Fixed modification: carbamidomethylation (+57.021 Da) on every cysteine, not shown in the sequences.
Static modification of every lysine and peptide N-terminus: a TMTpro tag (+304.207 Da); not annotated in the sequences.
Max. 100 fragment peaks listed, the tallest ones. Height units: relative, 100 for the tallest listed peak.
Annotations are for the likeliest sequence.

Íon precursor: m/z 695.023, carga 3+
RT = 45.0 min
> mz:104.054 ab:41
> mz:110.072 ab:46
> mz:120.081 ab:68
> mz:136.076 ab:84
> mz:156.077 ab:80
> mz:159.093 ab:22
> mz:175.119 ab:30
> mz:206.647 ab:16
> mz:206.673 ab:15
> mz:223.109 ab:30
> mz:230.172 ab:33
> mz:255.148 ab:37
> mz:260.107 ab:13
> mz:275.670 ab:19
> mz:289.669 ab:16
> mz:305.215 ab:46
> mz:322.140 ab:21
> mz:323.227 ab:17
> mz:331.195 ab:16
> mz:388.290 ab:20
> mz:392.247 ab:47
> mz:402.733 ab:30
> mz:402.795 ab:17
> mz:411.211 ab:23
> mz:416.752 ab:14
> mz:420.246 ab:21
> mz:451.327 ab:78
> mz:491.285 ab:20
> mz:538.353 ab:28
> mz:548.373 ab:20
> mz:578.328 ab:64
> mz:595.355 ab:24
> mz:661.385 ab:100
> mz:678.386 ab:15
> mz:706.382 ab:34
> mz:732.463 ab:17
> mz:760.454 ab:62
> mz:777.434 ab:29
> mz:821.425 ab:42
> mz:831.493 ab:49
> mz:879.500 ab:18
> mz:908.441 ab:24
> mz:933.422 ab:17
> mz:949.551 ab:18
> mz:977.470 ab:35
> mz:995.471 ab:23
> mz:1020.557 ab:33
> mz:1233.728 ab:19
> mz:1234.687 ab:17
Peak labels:
* 110.07 = immonium H
* 136.08 = immonium Y
* 156.08 = y1
* 159.09 = immonium W
* 255.15 = y2
* 305.22 = intact tag
* 322.14 = int. SYA
* 392.25 = b1
* 578.33 = b2
* 678.39 = a3
* 706.38 = b3
* 821.43 = b4
* 908.44 = b5
* 977.47 = b6-H2O
* 995.47 = b6
Putative peptide: SWQDSSVSYAAGALTVH 99%
Monoisotopic mass: 2082.0343 Da
Share of listed intensity explained: 39%
Protein match: Protein MEMO1 (Memo1, Q91VH6)
Protein positions: 281-297
Observed mass: 2082.047 Da
Order taken from the database: V7-T15

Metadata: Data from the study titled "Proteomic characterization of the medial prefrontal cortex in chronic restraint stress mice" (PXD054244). Taxonomy: Mus musculus. Sample conditions: material: medial prefrontal cortex. Digestion enzyme: trypsin. Instrument = Orbitrap Fusion Lumos.